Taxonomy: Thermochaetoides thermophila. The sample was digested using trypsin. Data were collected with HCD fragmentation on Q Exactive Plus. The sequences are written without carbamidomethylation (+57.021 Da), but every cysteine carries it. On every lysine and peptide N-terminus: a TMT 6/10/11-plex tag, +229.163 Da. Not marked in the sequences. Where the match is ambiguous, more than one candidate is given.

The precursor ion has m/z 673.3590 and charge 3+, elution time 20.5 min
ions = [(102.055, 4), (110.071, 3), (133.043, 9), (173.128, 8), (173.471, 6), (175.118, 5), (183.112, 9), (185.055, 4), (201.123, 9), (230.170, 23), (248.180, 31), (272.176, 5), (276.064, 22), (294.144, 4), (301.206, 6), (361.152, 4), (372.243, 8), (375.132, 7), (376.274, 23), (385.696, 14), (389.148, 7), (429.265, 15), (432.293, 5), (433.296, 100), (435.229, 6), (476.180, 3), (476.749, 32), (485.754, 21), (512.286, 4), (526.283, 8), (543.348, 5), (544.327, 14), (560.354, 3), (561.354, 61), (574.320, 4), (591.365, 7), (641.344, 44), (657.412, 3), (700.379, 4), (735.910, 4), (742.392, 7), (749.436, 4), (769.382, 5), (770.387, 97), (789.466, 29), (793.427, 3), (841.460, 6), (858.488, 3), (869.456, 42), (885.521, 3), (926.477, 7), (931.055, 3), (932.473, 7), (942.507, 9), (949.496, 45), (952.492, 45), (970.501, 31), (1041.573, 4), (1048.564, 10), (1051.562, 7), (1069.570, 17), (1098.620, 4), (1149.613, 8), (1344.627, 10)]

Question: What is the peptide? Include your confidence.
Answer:
#1 AAGPDEVTVCDLQGK [confident, 99%]

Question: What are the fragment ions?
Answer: 376.274: y1, 433.296: y2, 561.354: y3, 789.466: y5, 949.496: y6, 1048.564: y7, 1149.613: y8, 301.206: b1, 372.243: b2, 429.265: b3, 641.344: b5, 770.387: b6, 869.456: b7, 970.501: b8, 1069.570: b9, 1344.627: b11, 543.348: y3-H2O, 544.327: y3-NH3, 657.412: y4-NH3, 932.473: y6-NH3, 952.492: b8-H2O, 1051.562: b9-H2O, 742.392: a6, 841.460: a7, 942.507: a8, 1041.573: a9, 173.128: int. VT-CO, 183.112: int. VT-H2O, 201.123: int. VT, 276.064: int. CD, 361.152: int. TVC, 375.132: int. VCD, 389.148: int. CDL, 476.180: int. TVCD, 102.055: E immonium, 133.043: C(cam) immonium, 230.170: cleaved tag

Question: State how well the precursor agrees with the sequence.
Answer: Error -0.2 ppm vs. calculated m/z 673.3591.

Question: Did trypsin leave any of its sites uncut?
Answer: It has none.